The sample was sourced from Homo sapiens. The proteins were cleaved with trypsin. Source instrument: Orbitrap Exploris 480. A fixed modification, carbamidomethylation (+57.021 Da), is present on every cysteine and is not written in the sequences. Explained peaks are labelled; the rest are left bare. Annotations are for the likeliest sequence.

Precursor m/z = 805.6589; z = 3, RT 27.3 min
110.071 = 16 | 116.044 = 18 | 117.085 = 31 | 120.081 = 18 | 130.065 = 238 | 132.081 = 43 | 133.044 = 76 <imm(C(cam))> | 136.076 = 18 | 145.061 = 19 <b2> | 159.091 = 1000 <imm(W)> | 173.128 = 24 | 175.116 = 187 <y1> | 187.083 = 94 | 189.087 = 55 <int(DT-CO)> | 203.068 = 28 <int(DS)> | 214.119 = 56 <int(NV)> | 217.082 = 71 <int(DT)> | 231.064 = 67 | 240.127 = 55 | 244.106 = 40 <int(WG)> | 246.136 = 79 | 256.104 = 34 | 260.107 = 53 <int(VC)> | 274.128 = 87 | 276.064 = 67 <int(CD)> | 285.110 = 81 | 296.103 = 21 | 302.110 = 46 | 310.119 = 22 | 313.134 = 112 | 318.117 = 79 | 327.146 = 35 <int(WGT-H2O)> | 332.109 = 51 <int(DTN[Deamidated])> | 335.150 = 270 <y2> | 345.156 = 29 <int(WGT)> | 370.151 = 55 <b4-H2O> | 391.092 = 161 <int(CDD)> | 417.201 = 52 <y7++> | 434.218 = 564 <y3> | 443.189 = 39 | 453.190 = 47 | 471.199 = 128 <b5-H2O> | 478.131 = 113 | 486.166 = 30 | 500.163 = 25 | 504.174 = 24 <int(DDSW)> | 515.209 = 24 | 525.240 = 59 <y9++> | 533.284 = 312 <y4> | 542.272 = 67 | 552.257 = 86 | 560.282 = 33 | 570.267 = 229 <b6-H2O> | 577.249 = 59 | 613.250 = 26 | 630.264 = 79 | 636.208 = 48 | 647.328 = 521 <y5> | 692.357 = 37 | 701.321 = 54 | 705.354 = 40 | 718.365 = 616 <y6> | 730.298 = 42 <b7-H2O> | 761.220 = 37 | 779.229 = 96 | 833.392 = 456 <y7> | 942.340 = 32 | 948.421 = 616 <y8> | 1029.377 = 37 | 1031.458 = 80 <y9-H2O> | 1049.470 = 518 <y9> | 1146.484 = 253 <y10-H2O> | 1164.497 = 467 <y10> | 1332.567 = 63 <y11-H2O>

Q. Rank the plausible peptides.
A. GSWGTVCDDSWDTN[Deamidated]DANVVCR (prob. 0.99)

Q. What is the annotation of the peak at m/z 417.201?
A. That peak, m/z 417.201, is y7++: the last 7 residues (DANVVCR), charge 2+.